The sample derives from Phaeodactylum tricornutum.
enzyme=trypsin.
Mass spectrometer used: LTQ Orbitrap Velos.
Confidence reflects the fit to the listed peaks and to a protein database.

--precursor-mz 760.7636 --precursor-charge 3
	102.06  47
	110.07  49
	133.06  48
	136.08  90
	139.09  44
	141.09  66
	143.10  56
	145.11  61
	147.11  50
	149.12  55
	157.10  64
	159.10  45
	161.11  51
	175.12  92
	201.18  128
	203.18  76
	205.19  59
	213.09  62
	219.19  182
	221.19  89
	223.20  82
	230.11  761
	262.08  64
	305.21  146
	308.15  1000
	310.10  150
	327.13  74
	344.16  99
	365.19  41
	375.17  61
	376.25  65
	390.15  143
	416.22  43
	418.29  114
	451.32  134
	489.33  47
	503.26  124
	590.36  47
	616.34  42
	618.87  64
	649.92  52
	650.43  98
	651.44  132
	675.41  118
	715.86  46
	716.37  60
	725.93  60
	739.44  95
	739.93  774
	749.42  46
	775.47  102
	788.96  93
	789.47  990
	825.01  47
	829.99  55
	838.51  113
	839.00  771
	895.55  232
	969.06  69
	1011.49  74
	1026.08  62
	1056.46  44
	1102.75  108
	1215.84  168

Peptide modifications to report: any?
Yes, list an iTRAQ 8-plex tag on the N-terminus, an iTRAQ 8-plex tag on K3 and oxidation on M12.

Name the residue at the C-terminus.
Asparagine, N.

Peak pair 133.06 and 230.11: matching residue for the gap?
A gap of 97.05 fits proline (P), residue mass 97.05.

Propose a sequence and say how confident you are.
1. [+304.2054]-ALK[+304.2054]EEGLEVVLM[+15.9949]NPN (very strong, 99%)

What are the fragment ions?
789.47 -> b9++, 739.93 -> b8++, 839.00 -> b10++, 230.11 -> y2+, 895.55 -> b11++, 305.21 -> cleaved tag, 675.41 -> b7++, 344.16 -> y3+, 327.13 -> y3-NH3+, 969.06 -> b12++, 376.25 -> b1+, 618.87 -> b6++, 262.08 -> internal M[+15.9949]N, 213.09 -> y2-NH3+, 1026.08 -> b13++, 375.17 -> internal LM[+15.9949]N, 829.99 -> b10-H2O++, 133.06 -> y1+, 489.33 -> b2+, 102.06 -> immonium E, 590.36 -> b5++